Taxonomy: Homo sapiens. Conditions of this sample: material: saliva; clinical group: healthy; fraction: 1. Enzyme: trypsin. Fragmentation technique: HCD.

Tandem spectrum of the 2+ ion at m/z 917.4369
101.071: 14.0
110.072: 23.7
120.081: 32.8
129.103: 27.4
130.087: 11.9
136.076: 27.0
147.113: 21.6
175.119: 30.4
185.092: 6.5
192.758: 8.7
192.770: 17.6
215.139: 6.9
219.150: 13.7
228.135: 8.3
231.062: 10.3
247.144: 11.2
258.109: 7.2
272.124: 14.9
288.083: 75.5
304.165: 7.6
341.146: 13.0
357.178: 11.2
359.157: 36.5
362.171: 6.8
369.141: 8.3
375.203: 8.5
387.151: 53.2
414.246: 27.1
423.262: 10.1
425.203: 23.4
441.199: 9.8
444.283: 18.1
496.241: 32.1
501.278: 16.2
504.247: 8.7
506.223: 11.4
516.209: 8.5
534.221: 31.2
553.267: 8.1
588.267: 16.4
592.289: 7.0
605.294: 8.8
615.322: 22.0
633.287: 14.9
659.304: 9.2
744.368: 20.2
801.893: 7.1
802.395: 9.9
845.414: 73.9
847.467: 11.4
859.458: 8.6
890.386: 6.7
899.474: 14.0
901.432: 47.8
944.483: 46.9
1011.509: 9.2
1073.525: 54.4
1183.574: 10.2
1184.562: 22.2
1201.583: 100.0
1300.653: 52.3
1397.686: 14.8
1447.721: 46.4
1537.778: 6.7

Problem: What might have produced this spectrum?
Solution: DDGVFVQEVTQ(+0.98)NSPAAR
Match probability: 0.95
Lower-ranked matches: nothing close

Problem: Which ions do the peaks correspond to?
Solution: 101.071 Q immonium | 120.081 F immonium | 175.119 y1 | 185.092 SP internal | 219.150 VF-28 internal | 228.135 VQ internal | 231.062 b2 | 247.144 VF internal | 258.109 QE internal | 272.124 DGV internal | 288.083 b3 | 304.165 GVF internal | 357.178 VQE internal | 359.157 a4 | 369.141 b4-18 | 375.203 FVQ internal | 387.151 b4 | 414.246 y4 | 501.278 y5 | 504.247 FVQE internal | 506.223 a5 | 516.209 b5-18 | 534.221 b5 | 592.289 y11-18^2 | 605.294 a6 | 615.322 y6 | 633.287 b6 | 744.368 y7 | 845.414 y8 | 890.386 b8 | 944.483 y9 | 1073.525 y10 | 1183.574 y11-18 | 1184.562 y11-17 | 1201.583 y11 | 1300.653 y12 | 1447.721 y13

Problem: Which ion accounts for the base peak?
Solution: m/z 1201.583 is due to y11, that is, the last 11 residues (QEVTQNSPAAR), charge 1+.

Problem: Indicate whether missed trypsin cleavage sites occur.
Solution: No missed cleavages.